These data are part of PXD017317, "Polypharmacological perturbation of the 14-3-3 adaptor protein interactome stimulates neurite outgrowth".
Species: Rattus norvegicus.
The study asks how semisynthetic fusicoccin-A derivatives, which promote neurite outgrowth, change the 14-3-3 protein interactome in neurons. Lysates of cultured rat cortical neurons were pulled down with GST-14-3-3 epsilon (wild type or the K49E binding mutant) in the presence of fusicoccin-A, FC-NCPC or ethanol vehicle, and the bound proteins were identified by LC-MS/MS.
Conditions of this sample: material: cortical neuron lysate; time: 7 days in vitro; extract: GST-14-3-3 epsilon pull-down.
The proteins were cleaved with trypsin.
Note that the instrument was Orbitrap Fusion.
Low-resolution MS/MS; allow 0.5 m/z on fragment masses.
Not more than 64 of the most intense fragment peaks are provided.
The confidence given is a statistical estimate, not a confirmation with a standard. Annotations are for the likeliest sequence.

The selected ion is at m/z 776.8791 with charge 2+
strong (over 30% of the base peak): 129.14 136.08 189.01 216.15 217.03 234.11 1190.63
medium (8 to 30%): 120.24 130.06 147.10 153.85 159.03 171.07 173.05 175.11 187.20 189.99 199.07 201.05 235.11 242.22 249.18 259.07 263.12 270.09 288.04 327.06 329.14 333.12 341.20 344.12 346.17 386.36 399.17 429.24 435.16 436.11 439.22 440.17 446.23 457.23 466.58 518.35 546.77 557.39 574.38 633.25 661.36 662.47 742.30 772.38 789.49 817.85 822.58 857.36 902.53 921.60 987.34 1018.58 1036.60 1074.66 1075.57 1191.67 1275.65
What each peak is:
y1 +K: 147.10
y2 +S: 234.11
y3 +V: 333.12
y4 +L: 446.23
y5 +Q: 574.38
y6 +S: 661.36
y7 +Q: 789.49
y8 +L: 902.53
y10 +GD: 1074.66
b2 +SE: 217.03
y1-H2O: 129.14
y2-H2O: 216.15
y4-NH3: 429.24
y7-NH3: 772.38
b2-H2O: 199.07
b3-H2O: 346.17
b6-H2O: 633.25
a2: 189.01
y6 isotope: 662.47
Shortlist:
  SEFDGDLQSQLVSK (confidence 0.99)
Mods: none
Error: +1.3 ppm
Residues whose order the peaks leave open: S1-E2, F3-D4, G5-D6